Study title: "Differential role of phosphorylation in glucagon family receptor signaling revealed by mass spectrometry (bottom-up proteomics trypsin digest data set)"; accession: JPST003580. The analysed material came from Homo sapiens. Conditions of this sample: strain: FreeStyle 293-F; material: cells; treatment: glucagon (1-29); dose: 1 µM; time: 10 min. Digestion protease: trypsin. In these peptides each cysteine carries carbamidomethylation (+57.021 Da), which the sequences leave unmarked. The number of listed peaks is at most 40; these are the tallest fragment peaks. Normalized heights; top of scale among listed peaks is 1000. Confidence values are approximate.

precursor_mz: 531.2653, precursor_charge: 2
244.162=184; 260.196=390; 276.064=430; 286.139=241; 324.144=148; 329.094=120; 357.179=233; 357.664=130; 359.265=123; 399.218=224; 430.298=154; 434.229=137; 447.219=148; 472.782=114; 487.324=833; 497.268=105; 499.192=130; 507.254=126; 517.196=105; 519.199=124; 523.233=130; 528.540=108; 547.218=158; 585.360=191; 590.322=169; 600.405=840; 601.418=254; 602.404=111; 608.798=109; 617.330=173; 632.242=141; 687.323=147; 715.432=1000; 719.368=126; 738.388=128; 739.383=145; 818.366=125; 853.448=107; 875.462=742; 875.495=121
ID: ADCDLGAVLK
Posterior probability: 0.99
PTMs: only the fixed ones
Bond coverage: 7 of 9
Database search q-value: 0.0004
Protein: Pyruvate dehydrogenase protein X component, mitochondrial (PDHX, O00330)
Position in protein: 305-314
Measured neutral mass: 1060.516 Da
Assigned peaks:
244.162=184 y5++; 260.196=390 y2; 276.064=430 internal DC; 286.139=241 internal DLG; 324.144=148 ?; 329.094=120 b3-H2O; 357.179=233 internal DLGA; 357.664=130 ?; 359.265=123 y3; 399.218=224 ?; 430.298=154 y4; 434.229=137 ?; 447.219=148 ?; 472.782=114 ?; 487.324=833 y5; 497.268=105 ?; 499.192=130 ?; 507.254=126 ?; 517.196=105 ?; 519.199=124 ?; 523.233=130 ?; 528.540=108 ?; 547.218=158 ?; 585.360=191 ?; 590.322=169 ?; 600.405=840 y6; 601.418=254 ?; 602.404=111 ?; 608.798=109 ?; 617.330=173 ?; 632.242=141 b6; 687.323=147 ?; 715.432=1000 y7; 719.368=126 ?; 738.388=128 ?; 739.383=145 ?; 818.366=125 ?; 853.448=107 ?; 875.462=742 y8; 875.495=121 ?